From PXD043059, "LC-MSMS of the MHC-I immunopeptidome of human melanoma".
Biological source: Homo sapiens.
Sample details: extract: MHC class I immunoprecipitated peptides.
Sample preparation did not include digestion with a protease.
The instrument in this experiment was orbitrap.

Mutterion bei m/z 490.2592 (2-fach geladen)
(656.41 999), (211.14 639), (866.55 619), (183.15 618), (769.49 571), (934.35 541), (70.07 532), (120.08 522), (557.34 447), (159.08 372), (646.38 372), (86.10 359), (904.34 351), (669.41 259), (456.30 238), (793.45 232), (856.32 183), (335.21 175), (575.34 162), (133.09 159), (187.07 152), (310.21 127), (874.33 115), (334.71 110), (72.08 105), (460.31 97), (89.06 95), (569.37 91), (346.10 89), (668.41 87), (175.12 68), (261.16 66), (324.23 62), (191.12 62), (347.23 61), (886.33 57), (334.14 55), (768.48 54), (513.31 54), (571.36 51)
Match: DAFADLSLK (very high, 99%)
PTMs: none
Chemical formula: C44H70N10O15
Calculated mass: 978.5022 Da
Bond coverage: 5 of 8
Protein: Arfaptin-1 (ARFIP1, P53367)
Residues: 198-206
Protein's organism: Homo sapiens
Neutral mass: 978.504 Da
Fragment annotation: L/I immonium = 86.10; F immonium = 120.08; a2 = 159.08; b2 = 187.07; b3 = 334.14; y3 = 347.23; y4 = 460.31; y5 = 575.34; y6 = 646.38; y7 = 793.45